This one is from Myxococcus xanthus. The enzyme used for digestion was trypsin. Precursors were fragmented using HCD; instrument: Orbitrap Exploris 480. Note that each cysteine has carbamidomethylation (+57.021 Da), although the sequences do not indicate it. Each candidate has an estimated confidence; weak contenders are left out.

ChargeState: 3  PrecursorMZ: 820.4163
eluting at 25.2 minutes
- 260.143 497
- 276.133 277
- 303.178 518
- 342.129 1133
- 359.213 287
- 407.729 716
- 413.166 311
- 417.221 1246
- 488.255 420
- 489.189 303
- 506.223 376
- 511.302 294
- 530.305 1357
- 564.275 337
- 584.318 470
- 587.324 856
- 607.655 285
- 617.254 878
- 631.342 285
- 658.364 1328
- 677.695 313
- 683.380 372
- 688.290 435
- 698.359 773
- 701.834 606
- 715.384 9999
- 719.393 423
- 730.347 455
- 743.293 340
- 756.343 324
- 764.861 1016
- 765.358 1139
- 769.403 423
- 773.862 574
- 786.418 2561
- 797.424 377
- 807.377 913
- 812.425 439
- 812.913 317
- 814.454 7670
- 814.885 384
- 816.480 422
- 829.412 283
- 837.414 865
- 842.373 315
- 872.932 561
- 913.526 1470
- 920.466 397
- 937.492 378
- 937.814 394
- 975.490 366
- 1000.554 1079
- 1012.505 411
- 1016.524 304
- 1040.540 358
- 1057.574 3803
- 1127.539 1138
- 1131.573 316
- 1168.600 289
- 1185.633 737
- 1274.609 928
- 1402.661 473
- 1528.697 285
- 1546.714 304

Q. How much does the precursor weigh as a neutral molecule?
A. The value is 2458.227 Da, the product of (m/z − 1.00728) and 3.

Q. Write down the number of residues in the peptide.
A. It contains 22 residues.

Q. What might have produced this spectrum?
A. MKVEVQAPEDFQGSVVGQLNQR - 99%

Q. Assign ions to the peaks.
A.
y(2)	303.18
y(3)	417.22
y(4)	530.31
y(5)	658.36
y(7)	814.45
y(7)^2+	407.73
y(8)	913.53
y(9)	1000.55
y(10)	1057.57
y(11)	1185.63
y(15)^2+	837.41
b(2)	260.14
b(3)	359.21
b(4)	488.26
b(5)	587.32
b(6)	715.38
b(7)	786.42
b(9)	1012.51
b(10)	1127.54
b(10)^2+	564.28
b(11)	1274.61
b(12)	1402.66
b(12)^2+	701.83
b(13)^2+	730.35
b(14)	1546.71
b(14)^2+	773.86
b(16)^2+	872.93
y(7)-NH3	797.42
y(10)-NH3	1040.54
y(11)-NH3	1168.60
y(11)-H2O^2+	584.32
b(6)-NH3	698.36
b(14)-H2O^2+	764.86
b(14)-NH3^2+	765.36
b(15)-NH3^2+	814.89
int(FQ)	276.13
int(PED)	342.13
int(APED)	413.17
int(PEDFQ)	617.25

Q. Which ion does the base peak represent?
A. The ion b(6) accounts for m/z 715.384: the first 6 residues (MKVEVQ), charge 1+.

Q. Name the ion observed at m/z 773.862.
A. The m/z 773.862 peak is b(14)^2+, meaning the first 14 residues (MKVEVQAPEDFQGS), charge 2+.